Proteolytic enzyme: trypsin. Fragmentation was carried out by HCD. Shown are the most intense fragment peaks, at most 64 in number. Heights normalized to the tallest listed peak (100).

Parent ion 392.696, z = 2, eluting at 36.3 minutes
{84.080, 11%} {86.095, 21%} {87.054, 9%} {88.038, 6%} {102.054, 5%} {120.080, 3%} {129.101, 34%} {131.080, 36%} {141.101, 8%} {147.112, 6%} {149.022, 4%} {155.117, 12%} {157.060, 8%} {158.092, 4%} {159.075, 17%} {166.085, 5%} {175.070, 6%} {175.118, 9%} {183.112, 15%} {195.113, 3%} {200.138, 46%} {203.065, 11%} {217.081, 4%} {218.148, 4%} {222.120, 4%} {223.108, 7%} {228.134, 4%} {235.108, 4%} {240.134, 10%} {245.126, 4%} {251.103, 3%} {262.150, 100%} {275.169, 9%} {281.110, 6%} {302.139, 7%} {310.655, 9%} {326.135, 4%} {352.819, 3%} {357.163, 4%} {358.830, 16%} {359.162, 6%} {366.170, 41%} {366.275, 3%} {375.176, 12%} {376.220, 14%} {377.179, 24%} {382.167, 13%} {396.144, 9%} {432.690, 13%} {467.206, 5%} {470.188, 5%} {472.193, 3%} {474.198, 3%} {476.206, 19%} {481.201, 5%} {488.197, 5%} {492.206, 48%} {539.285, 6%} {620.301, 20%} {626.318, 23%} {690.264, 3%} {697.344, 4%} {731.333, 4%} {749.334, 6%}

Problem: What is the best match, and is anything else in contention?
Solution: SASYTGAK [0.99]

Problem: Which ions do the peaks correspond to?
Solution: 84.080 imm. K-NH3 | 129.101 y1-H2O | 131.080 a2 | 147.112 y1 | 159.075 b2 | 200.138 y2-H2O | 218.148 y2 | 275.169 y3 | 376.220 y4 | 492.206 b5-H2O | 539.285 y5 | 626.318 y6 | 697.344 y7

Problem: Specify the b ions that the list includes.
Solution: b2.

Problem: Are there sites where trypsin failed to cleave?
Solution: Missed cleavages: none.

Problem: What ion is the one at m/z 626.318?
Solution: m/z 626.318 = y6; the last 6 residues (SYTGAK), charge 1+.